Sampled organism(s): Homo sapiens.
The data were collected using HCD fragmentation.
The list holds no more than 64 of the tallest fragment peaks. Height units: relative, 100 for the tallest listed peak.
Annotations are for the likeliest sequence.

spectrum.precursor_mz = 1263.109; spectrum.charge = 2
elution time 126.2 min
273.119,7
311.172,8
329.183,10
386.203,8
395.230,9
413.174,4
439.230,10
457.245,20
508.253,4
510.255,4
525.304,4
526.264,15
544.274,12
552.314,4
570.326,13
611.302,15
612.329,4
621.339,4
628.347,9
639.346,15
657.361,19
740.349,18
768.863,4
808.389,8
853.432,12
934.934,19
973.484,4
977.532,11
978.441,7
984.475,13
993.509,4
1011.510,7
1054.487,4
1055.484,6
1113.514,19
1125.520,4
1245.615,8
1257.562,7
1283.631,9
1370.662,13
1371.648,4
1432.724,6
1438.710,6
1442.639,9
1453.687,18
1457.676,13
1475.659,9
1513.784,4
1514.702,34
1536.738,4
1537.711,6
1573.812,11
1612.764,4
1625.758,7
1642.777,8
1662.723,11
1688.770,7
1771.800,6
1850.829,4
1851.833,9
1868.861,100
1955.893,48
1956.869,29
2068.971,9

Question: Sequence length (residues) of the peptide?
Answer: Residue count: 24.

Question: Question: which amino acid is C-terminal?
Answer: That is lysine (K).

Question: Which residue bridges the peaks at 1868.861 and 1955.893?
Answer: It works out to 87.032, which fits serine (S) (residue mass 87.032).

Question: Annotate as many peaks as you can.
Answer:
ion	m/z
y3	395.23
y4	510.26
y5	611.30
y6	740.35
y7	853.43
y8	984.48
y9	1113.51
y11	1283.63
y12	1370.66
y13	1457.68
y14	1514.70
y15	1642.78
y16	1771.80
y17	1868.86
y17^2+	934.93
y18	1955.89
y18^2+	978.44
y19	2068.97
b4	329.18
b5	457.25
b6	570.33
b7	657.36
b10	1011.51
y15-NH3	1625.76
y17-H2O	1850.83
y17-NH3	1851.83
b4-H2O	311.17
b5-H2O	439.23
b6-H2O	552.31
b7-H2O	639.35
b10-H2O	993.51
GSQ internal	273.12
IGSQ internal	386.20

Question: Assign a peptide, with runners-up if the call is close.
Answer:
1. AIGSQLSPEQGSSGIEMLETDTFK, 99%